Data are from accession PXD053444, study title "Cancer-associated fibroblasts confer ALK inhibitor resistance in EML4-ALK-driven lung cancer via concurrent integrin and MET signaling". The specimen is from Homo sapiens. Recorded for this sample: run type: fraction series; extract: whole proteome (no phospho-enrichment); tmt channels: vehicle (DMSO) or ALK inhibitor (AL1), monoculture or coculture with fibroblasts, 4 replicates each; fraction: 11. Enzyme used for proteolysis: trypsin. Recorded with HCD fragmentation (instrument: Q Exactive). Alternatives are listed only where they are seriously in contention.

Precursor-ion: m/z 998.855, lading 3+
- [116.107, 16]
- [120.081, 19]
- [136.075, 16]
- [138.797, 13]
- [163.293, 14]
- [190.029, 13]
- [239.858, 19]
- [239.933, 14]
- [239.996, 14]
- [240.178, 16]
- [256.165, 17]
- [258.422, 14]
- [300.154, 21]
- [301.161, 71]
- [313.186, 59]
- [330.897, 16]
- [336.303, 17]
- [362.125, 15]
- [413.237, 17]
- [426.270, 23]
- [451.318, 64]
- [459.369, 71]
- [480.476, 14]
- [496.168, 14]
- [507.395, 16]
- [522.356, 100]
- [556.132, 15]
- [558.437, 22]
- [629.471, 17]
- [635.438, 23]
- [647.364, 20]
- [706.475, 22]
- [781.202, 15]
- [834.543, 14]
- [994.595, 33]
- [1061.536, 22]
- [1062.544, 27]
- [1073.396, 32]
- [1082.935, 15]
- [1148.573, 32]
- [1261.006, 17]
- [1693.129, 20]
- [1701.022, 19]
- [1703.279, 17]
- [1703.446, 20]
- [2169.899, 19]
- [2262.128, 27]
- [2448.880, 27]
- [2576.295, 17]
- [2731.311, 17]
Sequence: (+304.21)-NEVEEGVSPSQPSMDGILDAIAK(+304.21)
Estimated confidence: very likely, 90%
Could also be: nothing close
Modified residues: a TMTpro tag on the N-terminus and a TMTpro tag on K23 | Chemical formula: C116[13C]14H214N28[15N]4O45S | Theoretical neutral mass: 2993.5513 Da | Matched intensity: 31% | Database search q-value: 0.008 | Protein: Exocyst complex component 3 (EXOC3, O60645) | Position in protein: 514-536 | Observed mass: 2993.543 Da
Peak labels:
y2 522.356
y1 451.318
b8 1148.573
b7 isotope 1062.544
y3 635.438
y4 706.475
b7 1061.536
internal-LDA 300.154
b3 647.364
internal-AIA 256.165
y22 2576.295
internal-ILDA 413.237